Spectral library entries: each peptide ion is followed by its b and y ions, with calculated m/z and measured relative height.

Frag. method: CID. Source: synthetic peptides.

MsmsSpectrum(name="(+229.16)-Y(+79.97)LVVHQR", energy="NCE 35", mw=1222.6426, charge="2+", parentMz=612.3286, ms2=[(1049.538,50,"b6"),(921.480,41,"b5"),(784.421,100,"b4"),(751.457,14,"y6"),(685.352,36,"b3"),(638.373,10,"y5"),(586.284,25,"b2"),(539.305,35,"y4"),(525.273,33,"b6(2+)"),(473.200,15,"b1"),(461.243,11,"b5(2+)"),(440.236,76,"y3"),(376.232,33,"y6(2+)"),(303.178,21,"y2"),(175.119,11,"y1")])

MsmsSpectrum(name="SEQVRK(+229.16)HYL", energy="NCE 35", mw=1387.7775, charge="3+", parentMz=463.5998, ms2=[(651.380,7,"y8(2+)"),(629.349,12,"b8(2+)"),(600.310,2,"b5"),(586.859,95,"y7(2+)"),(547.817,100,"b7(2+)"),(522.829,15,"y6(2+)"),(479.288,7,"b6(2+)"),(473.295,16,"y5(2+)"),(444.209,2,"b4"),(432.224,6,"y3"),(395.245,2,"y4(2+)"),(345.140,3,"b3"),(300.659,2,"b5(2+)"),(295.165,16,"y2"),(217.082,7,"b2")])

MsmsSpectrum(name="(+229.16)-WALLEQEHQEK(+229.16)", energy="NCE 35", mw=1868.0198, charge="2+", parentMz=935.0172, ms2=[(1493.759,33,"b10"),(1453.785,41,"y10"),(1382.748,30,"y9"),(1364.716,16,"b9"),(1269.664,53,"y8"),(1236.657,20,"b8"),(1156.580,45,"y7"),(1099.599,59,"b7"),(1027.537,35,"y6"),(970.556,28,"b6"),(899.478,49,"y5"),(842.497,68,"b5"),(770.436,100,"y4"),(747.383,8,"b10(2+)"),(727.396,19,"y10(2+)"),(713.455,53,"b4"),(691.878,2,"y9(2+)"),(682.862,5,"b9(2+)"),(635.335,5,"y8(2+)"),(633.377,31,"y3"),(600.371,68,"b3"),(578.793,2,"y7(2+)"),(514.272,3,"y6(2+)"),(505.318,35,"y2"),(487.287,54,"b2"),(416.250,30,"b1"),(376.276,50,"y1")])

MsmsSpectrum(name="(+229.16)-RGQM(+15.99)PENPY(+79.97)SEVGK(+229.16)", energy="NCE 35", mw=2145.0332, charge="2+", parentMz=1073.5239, ms2=[(1770.772,5,"b13"),(1760.776,16,"y13"),(1713.750,16,"b12"),(1614.682,12,"b11"),(1575.696,5,"y11"),(1428.661,61,"y10"),(1398.607,6,"b9"),(1331.608,13,"y9"),(1202.566,63,"y8"),(1155.578,2,"b8"),(1088.523,100,"y7"),(1058.525,63,"b7"),(991.470,48,"y6"),(944.482,70,"b6"),(885.890,4,"b13(2+)"),(880.892,41,"y13(2+)"),(857.379,3,"b12(2+)"),(852.381,4,"y12(2+)"),(815.440,1,"b5"),(807.845,1,"b11(2+)"),(788.352,21,"y11(2+)"),(748.440,17,"y5"),(743.323,2,"b10(2+)"),(718.387,41,"b4"),(699.807,3,"b9(2+)"),(661.408,12,"y4"),(601.786,2,"y8(2+)"),(571.351,22,"b3"),(532.366,29,"y3"),(443.293,5,"b2"),(433.297,32,"y2"),(386.271,15,"b1"),(376.276,15,"y1")])